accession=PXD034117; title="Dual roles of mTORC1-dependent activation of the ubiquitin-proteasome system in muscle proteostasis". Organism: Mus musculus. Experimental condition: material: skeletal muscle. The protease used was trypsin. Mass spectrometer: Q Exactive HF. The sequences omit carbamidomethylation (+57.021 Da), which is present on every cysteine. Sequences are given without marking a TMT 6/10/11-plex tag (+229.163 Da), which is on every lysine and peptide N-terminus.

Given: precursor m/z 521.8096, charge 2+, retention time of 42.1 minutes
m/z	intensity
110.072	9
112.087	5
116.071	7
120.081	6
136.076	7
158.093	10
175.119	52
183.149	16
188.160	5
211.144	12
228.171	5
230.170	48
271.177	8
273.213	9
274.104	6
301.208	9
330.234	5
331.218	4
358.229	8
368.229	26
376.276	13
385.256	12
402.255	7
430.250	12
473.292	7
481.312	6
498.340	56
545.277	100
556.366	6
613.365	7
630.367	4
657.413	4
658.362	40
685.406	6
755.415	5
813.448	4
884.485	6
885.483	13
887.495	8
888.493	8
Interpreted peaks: [(175.119, "y1 +R"), (385.256, "y3 +PL"), (498.340, "y4 +L"), (613.365, "y5 +D"), (301.208, "b1 +A"), (430.250, "b2 +E"), (545.277, "b3 +D"), (658.362, "b4 +L"), (755.415, "b5 +P"), (158.093, "y1-NH3"), (271.177, "y2-NH3"), (368.229, "y3-NH3"), (481.312, "y4-NH3"), (273.213, "a1"), (402.255, "a2"), (630.367, "a4"), (183.149, "internal LP-CO"), (211.144, "internal LP"), (112.087, "imm(R-NH3)"), (230.170, "intact tag")]
Peptide: AEDLPLR
Probability correct: 99%
Alternative assignments: n/a
PTMs: only the fixed ones; Molecular formula: C43[13C]4H80N11[15N]O14; Precursor error: +2.4 ppm; Share of listed intensity explained: 76%; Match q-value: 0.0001; Taxon: Mus musculus; Measured neutral mass: 1041.605 Da; Stretches of unproven order: none